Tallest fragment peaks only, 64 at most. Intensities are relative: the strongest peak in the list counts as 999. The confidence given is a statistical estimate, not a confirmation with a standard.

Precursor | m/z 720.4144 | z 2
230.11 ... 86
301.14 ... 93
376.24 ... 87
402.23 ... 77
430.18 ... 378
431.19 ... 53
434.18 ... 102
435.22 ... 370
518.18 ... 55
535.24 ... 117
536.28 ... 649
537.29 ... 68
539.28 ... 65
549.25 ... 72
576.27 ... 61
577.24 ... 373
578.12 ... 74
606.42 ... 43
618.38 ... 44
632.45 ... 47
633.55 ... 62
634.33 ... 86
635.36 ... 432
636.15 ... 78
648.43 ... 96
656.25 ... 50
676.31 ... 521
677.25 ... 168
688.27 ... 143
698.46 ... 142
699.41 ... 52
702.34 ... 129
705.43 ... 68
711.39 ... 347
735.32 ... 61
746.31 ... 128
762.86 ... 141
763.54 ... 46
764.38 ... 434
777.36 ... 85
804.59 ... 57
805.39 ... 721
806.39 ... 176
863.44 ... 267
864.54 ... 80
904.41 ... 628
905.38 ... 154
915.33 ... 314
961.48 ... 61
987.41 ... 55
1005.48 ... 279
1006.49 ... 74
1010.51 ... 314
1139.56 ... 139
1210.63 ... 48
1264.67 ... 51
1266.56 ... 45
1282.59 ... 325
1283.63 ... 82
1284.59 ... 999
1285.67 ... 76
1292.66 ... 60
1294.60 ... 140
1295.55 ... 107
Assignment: (tmt)-AFSQNSSLK(tmt) - 60%; or (tmt)-RYSVAEEK(tmt) - 5%
Another sequence also explains some of the peaks.
Observed mass: 1438.814 Da
Fragment ions for the leading candidate:
- b2-H2O, 430.18
- precursor-H2O(2+), 711.39
- y8, 1139.56
- b3, 535.24
- b1, 301.14
- y1, 376.24
- b5 or y5, 777.36
- y3, 576.27
- b2-H2O isotope, 431.19

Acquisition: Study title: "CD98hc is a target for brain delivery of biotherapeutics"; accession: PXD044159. The origin of the sample is Homo sapiens. Digestion of the proteins employed trypsin. Acquisition details: instrument Orbitrap Fusion, fragmentation CID. Expect fragment mass errors of up to 0.5 m/z.